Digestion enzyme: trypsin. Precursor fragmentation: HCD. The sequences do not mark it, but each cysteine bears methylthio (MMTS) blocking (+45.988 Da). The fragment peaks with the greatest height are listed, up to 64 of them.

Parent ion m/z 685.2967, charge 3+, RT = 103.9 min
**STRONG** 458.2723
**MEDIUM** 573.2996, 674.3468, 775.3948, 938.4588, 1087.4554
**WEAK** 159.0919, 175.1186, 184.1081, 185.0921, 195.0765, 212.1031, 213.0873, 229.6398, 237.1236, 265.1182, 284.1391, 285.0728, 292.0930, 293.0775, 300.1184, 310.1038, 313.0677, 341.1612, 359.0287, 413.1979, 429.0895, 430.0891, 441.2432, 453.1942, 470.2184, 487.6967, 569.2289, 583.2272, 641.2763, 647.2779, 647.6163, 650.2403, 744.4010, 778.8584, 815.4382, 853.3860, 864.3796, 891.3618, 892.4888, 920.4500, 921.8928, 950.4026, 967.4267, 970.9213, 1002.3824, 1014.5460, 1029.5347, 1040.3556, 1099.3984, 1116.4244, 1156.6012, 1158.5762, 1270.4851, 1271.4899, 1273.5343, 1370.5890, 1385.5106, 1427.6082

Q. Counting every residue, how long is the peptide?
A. 18 residues in total.

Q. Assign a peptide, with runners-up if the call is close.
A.
1. NPDGDKGPWCYTTDPSVR: 99%

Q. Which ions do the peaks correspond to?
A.
imm. W 159.0919
y_1 175.1186
a_2 184.1081
int(PS) 185.0921
b_2-NH3 195.0765
b_2 212.1031
int(PD) 213.0873
y_4^2+ 229.6398
int(YT-CO) 237.1236
int(YT) 265.1182
int(PW) 284.1391
int(CY-CO) 285.0728
int(DPS) 300.1184
b_3-NH3 310.1038
int(CY) 313.0677
int(GPW) 341.1612
y_4-NH3 441.2432
y_4 458.2723
y_5 573.2996
y_17^3+ 647.2779
y_17^3+ isotope 647.6163
y_6 674.3468
y_7 775.3948
y_15^2+ 864.3796
y_8-H2O 920.4500
y_16^2+ 921.8928
y_8 938.4588
b_9-NH3 950.4026
b_9 967.4267
y_9 1087.4554
b_10-NH3 1099.3984
b_10 1116.4244
y_10 1273.5343
y_11 1370.5890
y_12 1427.6082